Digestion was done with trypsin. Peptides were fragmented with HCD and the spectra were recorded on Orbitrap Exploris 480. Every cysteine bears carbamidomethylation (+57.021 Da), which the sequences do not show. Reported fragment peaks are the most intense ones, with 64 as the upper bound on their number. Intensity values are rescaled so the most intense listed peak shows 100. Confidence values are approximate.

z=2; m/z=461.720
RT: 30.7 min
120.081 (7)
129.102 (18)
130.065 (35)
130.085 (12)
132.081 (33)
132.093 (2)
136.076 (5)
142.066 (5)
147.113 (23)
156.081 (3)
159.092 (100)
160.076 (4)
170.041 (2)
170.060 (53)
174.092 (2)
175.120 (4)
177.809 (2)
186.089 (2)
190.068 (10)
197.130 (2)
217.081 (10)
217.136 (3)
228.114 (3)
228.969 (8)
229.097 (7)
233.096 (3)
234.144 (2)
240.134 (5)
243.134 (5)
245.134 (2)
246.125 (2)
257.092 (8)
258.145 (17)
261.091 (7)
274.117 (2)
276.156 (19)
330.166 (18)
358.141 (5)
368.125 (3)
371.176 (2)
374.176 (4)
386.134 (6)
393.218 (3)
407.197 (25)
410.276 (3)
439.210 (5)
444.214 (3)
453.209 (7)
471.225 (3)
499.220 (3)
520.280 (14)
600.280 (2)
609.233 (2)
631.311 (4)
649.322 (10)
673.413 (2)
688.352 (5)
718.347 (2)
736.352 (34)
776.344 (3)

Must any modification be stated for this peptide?
No, none.

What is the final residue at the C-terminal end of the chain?
That is lysine (K).

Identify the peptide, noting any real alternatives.
* WSEIMEK 0.99

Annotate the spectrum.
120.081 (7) [unassigned]
129.102 (18) [y1-H2O]
130.065 (35) [unassigned]
130.085 (12) [y1-NH3]
132.081 (33) [unassigned]
132.093 (2) [unassigned]
136.076 (5) [unassigned]
142.066 (5) [unassigned]
147.113 (23) [y1]
156.081 (3) [unassigned]
159.092 (100) [imm W]
160.076 (4) [unassigned]
170.041 (2) [unassigned]
170.060 (53) [unassigned]
174.092 (2) [unassigned]
175.120 (4) [unassigned]
177.809 (2) [unassigned]
186.089 (2) [unassigned]
190.068 (10) [unassigned]
197.130 (2) [unassigned]
217.081 (10) [SE internal]
217.136 (3) [IM-CO internal]
228.114 (3) [unassigned]
228.969 (8) [unassigned]
229.097 (7) [unassigned]
233.096 (3) [ME-CO internal]
234.144 (2) [unassigned]
240.134 (5) [unassigned]
243.134 (5) [EI internal]
245.134 (2) [IM internal]
246.125 (2) [a2]
257.092 (8) [unassigned]
258.145 (17) [y2-H2O]
261.091 (7) [ME internal]
274.117 (2) [b2]
276.156 (19) [y2]
330.166 (18) [SEI internal]
358.141 (5) [unassigned]
368.125 (3) [unassigned]
371.176 (2) [unassigned]
374.176 (4) [EIM internal]
386.134 (6) [unassigned]
393.218 (3) [unassigned]
407.197 (25) [y3]
410.276 (3) [unassigned]
439.210 (5) [unassigned]
444.214 (3) [unassigned]
453.209 (7) [precursor-NH3^2]
471.225 (3) [unassigned]
499.220 (3) [unassigned]
520.280 (14) [y4]
600.280 (2) [unassigned]
609.233 (2) [unassigned]
631.311 (4) [y5-H2O]
649.322 (10) [y5]
673.413 (2) [unassigned]
688.352 (5) [unassigned]
718.347 (2) [y6-H2O]
736.352 (34) [y6]
776.344 (3) [unassigned]